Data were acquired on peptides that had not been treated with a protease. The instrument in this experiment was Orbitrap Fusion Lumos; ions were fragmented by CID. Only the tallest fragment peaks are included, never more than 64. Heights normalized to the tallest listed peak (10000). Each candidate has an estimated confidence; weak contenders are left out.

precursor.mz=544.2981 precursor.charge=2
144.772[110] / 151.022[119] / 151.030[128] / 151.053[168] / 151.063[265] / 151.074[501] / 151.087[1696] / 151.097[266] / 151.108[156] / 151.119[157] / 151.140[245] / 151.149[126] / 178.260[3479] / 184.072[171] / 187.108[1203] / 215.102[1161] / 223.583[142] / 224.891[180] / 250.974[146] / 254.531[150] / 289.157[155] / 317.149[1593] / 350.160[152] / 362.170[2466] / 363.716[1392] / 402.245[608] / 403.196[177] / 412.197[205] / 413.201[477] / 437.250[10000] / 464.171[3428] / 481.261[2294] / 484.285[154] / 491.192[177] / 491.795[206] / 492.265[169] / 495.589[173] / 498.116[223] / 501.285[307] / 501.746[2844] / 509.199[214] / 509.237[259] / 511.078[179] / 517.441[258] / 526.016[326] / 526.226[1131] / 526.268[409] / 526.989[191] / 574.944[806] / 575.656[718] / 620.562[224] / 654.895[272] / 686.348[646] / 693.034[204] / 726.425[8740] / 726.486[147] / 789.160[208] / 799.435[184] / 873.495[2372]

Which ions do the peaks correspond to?
187.108: a_2, 215.102: b_2, 362.170: b_3, 363.716: y_6(2+), 402.245: y_3, 437.250: y_7(2+), 686.348: b_6, 726.425: y_6, 799.435: b_7, 873.495: y_7

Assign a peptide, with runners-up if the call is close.
DVFPNILNR (prob. 99%)

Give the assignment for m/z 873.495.
The peak at m/z 873.495 is y_7: the last 7 residues (FPNILNR), charge 1+.

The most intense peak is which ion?
m/z 437.250 represents y_7(2+), namely the last 7 residues (FPNILNR), charge 2+.

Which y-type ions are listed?
y3, y6 and y7.